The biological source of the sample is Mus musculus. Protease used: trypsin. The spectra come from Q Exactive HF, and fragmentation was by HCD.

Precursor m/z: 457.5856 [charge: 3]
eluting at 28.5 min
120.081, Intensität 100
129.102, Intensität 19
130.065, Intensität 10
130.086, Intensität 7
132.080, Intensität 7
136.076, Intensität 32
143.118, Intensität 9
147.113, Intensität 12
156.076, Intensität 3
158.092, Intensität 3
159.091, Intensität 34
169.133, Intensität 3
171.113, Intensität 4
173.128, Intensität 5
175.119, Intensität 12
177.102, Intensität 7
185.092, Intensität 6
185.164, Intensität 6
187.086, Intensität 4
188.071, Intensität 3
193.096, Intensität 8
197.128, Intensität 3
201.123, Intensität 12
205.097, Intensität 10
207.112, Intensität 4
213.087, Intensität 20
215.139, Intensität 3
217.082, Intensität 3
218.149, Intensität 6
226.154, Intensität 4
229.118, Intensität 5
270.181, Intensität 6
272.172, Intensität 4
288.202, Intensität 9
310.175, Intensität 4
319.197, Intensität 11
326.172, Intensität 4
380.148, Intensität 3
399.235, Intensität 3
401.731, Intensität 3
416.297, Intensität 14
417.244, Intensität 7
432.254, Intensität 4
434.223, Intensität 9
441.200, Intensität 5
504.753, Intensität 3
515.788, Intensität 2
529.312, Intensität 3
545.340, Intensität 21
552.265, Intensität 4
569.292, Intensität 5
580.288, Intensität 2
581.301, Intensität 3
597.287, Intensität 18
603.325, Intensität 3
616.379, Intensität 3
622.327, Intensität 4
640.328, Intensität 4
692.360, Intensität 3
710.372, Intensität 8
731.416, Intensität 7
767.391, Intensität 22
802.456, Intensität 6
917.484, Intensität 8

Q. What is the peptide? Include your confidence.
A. KPDIDAWELRK
Assignment confidence: very high, 99%

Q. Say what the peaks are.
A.
- 147.11: y_1
- 416.30: y_3
- 545.34: y_4
- 731.42: y_5
- 802.46: y_6
- 401.73: y_6^2+
- 917.48: y_7
- 515.79: y_8^2+
- 226.15: b_2
- 569.29: b_5
- 640.33: b_6
- 129.10: y_1-H2O
- 130.09: y_1-NH3
- 552.27: b_5-NH3
- 326.17: int. PDI
- 399.24: int. ELR
- 441.20: int. PDID
- 159.09: W immonium

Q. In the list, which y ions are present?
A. y1, y3, y4, y5, y6, y7 and y8.